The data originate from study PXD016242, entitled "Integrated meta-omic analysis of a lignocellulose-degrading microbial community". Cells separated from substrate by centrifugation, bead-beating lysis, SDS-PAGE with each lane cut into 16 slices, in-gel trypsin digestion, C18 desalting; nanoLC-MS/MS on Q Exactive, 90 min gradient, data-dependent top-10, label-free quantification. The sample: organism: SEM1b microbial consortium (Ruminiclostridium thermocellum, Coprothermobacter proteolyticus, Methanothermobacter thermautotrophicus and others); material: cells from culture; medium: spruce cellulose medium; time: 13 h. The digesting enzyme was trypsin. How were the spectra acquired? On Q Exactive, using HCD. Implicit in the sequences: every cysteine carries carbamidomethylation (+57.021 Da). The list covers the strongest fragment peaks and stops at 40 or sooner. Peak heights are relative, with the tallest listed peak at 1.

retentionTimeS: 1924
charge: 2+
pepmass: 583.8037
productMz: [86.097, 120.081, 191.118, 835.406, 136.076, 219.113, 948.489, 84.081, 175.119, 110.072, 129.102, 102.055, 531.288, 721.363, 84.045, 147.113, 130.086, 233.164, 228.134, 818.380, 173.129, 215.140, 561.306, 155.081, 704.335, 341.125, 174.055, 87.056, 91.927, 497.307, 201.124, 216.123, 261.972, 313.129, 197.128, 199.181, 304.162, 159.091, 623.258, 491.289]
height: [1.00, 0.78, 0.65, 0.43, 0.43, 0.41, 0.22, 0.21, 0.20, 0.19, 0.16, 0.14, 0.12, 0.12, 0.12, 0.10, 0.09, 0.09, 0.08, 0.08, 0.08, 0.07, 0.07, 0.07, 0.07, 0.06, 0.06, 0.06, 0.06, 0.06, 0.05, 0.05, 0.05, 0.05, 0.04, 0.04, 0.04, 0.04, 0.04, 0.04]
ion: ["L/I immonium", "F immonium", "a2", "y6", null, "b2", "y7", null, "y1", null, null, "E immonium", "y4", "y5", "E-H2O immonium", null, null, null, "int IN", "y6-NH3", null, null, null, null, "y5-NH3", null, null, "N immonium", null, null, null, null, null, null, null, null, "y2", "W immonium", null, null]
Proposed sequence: AFINW(kyn)NLER (90%)
Chemical formula: C53H79N15O15
Theoretical neutral mass: 1165.5880 Da
Mass error: +4.1 ppm
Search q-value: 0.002
Observed mass: 1165.593 Da